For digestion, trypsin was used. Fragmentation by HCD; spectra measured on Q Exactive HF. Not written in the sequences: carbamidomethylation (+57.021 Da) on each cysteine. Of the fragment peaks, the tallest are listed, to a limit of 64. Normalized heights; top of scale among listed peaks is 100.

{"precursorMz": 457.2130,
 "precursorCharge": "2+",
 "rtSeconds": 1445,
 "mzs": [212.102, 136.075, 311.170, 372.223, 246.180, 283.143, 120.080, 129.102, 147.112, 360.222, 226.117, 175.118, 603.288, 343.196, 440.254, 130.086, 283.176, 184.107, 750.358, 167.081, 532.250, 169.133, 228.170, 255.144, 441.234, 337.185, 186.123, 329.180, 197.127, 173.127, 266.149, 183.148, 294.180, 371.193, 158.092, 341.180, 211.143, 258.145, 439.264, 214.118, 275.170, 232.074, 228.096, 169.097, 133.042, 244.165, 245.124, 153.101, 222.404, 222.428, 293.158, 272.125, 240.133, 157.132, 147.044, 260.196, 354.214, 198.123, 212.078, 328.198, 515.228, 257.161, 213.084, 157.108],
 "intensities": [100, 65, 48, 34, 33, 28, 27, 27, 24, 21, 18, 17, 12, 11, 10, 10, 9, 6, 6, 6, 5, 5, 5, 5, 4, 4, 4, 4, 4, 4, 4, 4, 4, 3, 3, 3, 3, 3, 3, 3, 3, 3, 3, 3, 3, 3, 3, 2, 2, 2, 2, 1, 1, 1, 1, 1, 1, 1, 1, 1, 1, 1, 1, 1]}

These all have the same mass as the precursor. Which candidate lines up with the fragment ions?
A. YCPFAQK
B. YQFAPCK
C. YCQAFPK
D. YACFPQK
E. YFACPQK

E
Looking at matched b and y ions, we get 3 for A, 2 for B, 3 for C, 4 for D and 6 for E.

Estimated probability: 99%
Annotation:
147.11	y1
275.17	y2
372.22	y3
532.25	y4
603.29	y5
750.36	y6
129.10	y1-H2O
130.09	y1-NH3
257.16	y2-H2O
258.15	y2-NH3
354.21	y3-H2O
515.23	y4-NH3
283.14	a2
120.08	immonium F
133.04	immonium C(cam)
136.08	immonium Y